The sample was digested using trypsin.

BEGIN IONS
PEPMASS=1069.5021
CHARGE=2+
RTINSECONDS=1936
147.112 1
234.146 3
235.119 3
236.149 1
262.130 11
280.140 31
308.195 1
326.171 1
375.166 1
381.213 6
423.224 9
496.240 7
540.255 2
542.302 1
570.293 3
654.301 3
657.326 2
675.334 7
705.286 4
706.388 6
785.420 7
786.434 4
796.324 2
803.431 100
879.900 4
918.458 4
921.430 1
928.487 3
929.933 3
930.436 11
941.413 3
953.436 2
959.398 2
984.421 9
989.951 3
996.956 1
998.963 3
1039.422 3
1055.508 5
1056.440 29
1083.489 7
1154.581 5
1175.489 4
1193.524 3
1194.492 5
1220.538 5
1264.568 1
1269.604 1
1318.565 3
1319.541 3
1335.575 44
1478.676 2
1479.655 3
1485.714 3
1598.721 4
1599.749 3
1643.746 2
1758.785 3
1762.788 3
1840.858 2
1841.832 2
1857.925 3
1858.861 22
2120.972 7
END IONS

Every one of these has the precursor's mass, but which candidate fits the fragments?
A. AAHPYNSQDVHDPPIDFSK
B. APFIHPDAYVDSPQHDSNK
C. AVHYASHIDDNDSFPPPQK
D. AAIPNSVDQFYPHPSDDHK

AAHPYNSQDVHDPPIDFSK, option A. Looking at matched b and y ions, we get 20 for A, 1 for B, 1 for C and 1 for D.

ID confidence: very strong, 99%
Peak assignments: y1 = 147.112; y2 = 234.146; int. HP = 235.119; b3-H2O = 262.130; b3 = 280.140; int. PPI = 308.195; int. PID = 326.171; int. PYN = 375.166; y3 = 381.213; int. DPPI = 423.224; y4 = 496.240; b5 = 540.255; int. PPIDF = 570.293; b6 = 654.301; int. PPIDFS = 657.326; int. PYNSQD = 705.286; y6 = 706.388; y7-H2O = 785.420; y7 = 803.431; y8 = 918.458; y16-NH3++ = 921.430; y16++ = 929.933; b9 = 984.421; y17-NH3++ = 989.951; y9 = 1055.508; b10 = 1083.489; y10 = 1154.581; b11 = 1220.538; y11 = 1269.604; b12-NH3 = 1318.565; b12 = 1335.575; y14 = 1598.721; y16-H2O = 1840.858; y16-NH3 = 1841.832; y16 = 1858.861